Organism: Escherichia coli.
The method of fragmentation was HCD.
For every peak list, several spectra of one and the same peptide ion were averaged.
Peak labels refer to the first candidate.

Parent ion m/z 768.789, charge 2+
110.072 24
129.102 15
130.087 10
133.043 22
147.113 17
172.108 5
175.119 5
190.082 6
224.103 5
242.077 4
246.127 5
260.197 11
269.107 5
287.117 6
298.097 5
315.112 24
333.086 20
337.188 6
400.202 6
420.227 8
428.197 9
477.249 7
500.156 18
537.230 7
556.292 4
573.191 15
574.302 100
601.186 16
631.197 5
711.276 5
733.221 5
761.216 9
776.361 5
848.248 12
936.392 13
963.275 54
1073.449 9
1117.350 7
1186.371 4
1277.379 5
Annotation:
mz,ion
147.11,y1 +K
260.20,y2 +L
420.23,y3 +C(+57.02)
477.25,y4 +G
574.30,y5 +P
776.36,y7 +SD
936.39,y8 +C(+57.02)
1073.45,y9 +H
537.23,y9 2+
711.28,y12 2+ +GC(+57.02)M
333.09,b3 +DGC(+57.02)
601.19,b5 +MH
761.22,b6 +C(+57.02)
848.25,b7 +S
963.28,b8 +D
1117.35,b10 +PG
1277.38,b11 +C(+57.02)
129.10,y1-H2O
130.09,y1-NH3
573.19,a5
733.22,a6
269.11,internal-MH
298.10,internal-HC(+57.02)
315.11,internal-PGC(+57.02)
428.20,internal-PGC(+57.02)L
500.16,internal-HC(+57.02)SD
110.07,imm(H)
133.04,imm(C(cam))
ID: DGC(+57.02)MHC(+57.02)SDPGC(+57.02)LK (confidence 99%)
Chemical formula: C58H93N19O22S4 | Calculated mass: 1535.5625 Da | Bond coverage: 11 of 12 | Protein match: Formate dehydrogenase-O iron-sulfur subunit (fdoH, P0AAJ5) | Residues: 98-110 | Residues whose order the peaks leave open: G2-C3